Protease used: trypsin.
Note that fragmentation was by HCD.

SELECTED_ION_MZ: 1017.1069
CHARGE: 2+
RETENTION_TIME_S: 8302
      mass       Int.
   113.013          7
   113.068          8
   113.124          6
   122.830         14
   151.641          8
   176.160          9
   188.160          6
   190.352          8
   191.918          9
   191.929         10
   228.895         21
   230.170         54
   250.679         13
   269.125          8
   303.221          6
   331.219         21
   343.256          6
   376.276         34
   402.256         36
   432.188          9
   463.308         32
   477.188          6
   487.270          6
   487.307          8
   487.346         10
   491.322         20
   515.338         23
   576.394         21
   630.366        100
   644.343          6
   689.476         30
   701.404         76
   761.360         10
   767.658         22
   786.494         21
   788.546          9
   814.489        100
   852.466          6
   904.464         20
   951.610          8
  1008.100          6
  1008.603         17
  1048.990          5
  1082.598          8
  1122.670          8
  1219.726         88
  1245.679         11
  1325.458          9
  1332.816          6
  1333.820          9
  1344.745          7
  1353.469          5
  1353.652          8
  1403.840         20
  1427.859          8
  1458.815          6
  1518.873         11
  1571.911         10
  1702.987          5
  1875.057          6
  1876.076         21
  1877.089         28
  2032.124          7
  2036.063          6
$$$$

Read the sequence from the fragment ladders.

The precursor at m/z 1017.1069, charge 2+, has a neutral mass of 2032.199 Da.

y series read C-terminus first; origin at water plus a proton (19.018):
y1 376.276: +357.258 = K(+229.16)
y2 463.308: +87.032 = S
y3 576.394: +113.086 = L/I
y4 689.476: +113.082 = L/I
y5 788.546: +99.070 = V
y6 951.610: +163.064 = Y
y8 1122.670: +171.060 = a gap consistent with G + N
y9 1219.726: +97.056 = P
y10 1332.816: +113.090 = L/I
y11 1403.840: +71.024 = A
y12 1518.873: +115.033 = D
y14 1702.987: +184.114 = a gap consistent with A + L/I
Remainder from the last y ion to MH+: 330.22 = T with the terminal +229.16

b fragments, read from the N-terminus, starting with one proton (1.007):
b1 331.219: +330.212 = T with the terminal +229.16
b2 402.256: +71.037 = A
b3 515.338: +113.082 = L/I
b4 630.366: +115.028 = D
b5 701.404: +71.038 = A
b6 814.489: +113.085 = L/I
b? 1082.598: +268.109 = a gap consistent with H + M
b? 1245.679: +163.081 = Y
b? 1344.745: +99.066 = V

That gives (+229.16)-TALDALP{171.060}YVLLSK(+229.16); these steps do not settle the rest. Any L could be I.

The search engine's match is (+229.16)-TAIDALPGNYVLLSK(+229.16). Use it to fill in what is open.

The gap of 171.060 is GN, calculated 171.064.
The whole peptide comes to 2032.197 Da, against 2032.199 measured.

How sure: 99%
Interpreted peaks: 630.366: b4, 814.489: b6, 1219.726: y9, 701.404: b5, 230.170: tag ion, 402.256: b2, 376.276: y1, 463.308: y2, 689.476: y4, 515.338: b3, 786.494: a6, 331.219: b1, 576.394: y3, 1403.840: y11, 1008.603: precursor-NH3^2, 1518.873: y12, 1245.679: b10, 487.346: a3, 1333.820: y10 M+1, 432.188: int PGNY, 788.546: y5, 1082.598: b9, 1122.670: y8, 269.125: int PGN, 951.610: y6, 1344.745: b11, 1332.816: y10, 303.221: a1, 1008.100: precursor-H2O^2, 644.343: int PGNYVL, 1702.987: y14